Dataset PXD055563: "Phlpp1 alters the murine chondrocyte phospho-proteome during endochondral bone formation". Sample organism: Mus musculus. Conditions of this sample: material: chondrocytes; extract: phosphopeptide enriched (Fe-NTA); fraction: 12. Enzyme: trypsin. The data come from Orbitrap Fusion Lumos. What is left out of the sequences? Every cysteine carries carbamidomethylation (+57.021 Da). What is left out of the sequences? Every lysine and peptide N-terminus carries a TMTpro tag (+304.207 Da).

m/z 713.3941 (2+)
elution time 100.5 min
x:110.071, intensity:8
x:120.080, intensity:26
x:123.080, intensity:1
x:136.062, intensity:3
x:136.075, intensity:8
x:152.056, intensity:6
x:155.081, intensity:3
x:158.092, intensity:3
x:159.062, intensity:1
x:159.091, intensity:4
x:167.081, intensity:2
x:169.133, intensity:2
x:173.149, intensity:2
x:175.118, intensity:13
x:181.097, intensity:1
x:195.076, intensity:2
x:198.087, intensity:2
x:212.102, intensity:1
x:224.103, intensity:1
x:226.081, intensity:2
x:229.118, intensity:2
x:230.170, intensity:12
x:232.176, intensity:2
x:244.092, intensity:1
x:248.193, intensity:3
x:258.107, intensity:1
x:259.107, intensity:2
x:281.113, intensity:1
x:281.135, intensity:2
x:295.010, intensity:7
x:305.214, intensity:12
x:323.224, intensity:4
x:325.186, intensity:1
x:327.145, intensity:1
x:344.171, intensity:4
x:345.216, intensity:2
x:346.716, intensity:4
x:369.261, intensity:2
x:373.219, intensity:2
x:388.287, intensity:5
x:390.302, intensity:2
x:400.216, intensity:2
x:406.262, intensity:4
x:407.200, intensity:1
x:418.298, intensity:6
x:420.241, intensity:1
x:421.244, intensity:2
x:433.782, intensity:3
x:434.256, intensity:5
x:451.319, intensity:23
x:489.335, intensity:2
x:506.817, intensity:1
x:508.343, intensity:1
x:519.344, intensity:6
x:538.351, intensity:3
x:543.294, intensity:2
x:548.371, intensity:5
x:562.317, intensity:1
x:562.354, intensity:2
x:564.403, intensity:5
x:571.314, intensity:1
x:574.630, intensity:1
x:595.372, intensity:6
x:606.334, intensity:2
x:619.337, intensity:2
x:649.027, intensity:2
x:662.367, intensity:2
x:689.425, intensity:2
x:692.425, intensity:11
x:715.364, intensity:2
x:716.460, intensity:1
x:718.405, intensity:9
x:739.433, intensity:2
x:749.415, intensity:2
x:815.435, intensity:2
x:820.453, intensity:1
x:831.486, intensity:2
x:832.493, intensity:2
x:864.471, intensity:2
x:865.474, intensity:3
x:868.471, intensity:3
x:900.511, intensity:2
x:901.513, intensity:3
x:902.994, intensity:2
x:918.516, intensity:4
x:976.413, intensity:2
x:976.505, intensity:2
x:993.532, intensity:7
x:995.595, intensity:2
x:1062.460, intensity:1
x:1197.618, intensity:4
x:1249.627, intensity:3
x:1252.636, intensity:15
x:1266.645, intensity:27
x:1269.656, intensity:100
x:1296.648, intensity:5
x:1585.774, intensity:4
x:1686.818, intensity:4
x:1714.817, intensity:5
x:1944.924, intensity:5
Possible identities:
#1 EQGVLSFWR (prob. 99%)
Modifications: only the fixed ones; Monoisotopic mass: 1424.7737 Da; Cleavages seen: 7 of 8; Source protein: ADP/ATP translocase 2 (Slc25a5, P51881); Protein's organism: Mus musculus; Observed mass: 1424.774 Da; Residues whose order the peaks leave open: F7-W8
Explained peaks:
120.080 imm. F
158.092 y1-NH3
159.091 imm. W
175.118 y1
305.214 cleaved tag
344.171 y2-NH3
406.262 a1
434.256 b1
562.317 b2
619.337 b3
718.405 b4
831.486 b5
832.493 b5 M+1
864.471 y7
900.511 b6-H2O
918.516 b6